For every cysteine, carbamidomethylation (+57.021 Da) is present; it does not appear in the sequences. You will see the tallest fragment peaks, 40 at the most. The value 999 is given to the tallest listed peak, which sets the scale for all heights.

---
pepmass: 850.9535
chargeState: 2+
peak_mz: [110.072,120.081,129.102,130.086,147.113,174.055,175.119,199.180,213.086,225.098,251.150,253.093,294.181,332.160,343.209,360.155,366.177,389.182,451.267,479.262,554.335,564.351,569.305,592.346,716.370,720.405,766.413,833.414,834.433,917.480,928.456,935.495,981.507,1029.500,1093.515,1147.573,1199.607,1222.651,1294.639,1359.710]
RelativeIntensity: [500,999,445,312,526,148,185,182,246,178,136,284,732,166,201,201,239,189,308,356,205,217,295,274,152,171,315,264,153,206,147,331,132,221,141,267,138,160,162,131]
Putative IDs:
#1 LLDHLQNTPDFLFK | high, 99%
Modified residues: none
Molecular formula: C80H121N19O22
Monoisotopic mass: 1699.8934 Da
Error: -0.5 ppm
Explained intensity: 77%
Bonds covered: 9 of 13
Stretches of unproven order: L1-D3, N7-T8, P9-D10
Fragment annotation:
120.081,Imm-F
294.181,y2+
147.113,y1+
110.072,Imm-H
129.102,y1-H2O+
479.262,b4+
935.495,b8+
766.413,y6+
130.086,y1-NH3+
451.267,a4+
253.093,int(DH)
592.346,b5+
1147.573,b10+
213.086,int(PD)
366.177,int(LDH)
564.351,a5+
917.480,b8-H2O+
554.335,y4+
360.155,int(PDF)
199.180,a2+
225.098,int(DH-CO)
720.405,b6+
1294.639,b11+
1222.651,y10+
251.150,int(HL)
981.507,y8+
1359.710,y11+

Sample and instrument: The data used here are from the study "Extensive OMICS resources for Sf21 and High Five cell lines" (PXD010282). Species listed for the study: Spodoptera frugiperda and Trichoplusia ni. Sample conditions: strain: Sf21; material: cells; extract: tryptic peptides, high pH reversed-phase prefractionated; method: MaxQuant Andromeda peak list, HCD FTMS. The peptides result from digestion with trypsin. These are deconvoluted peaks, so an ion of higher charge, the precursor included, can appear at its 1+ m/z.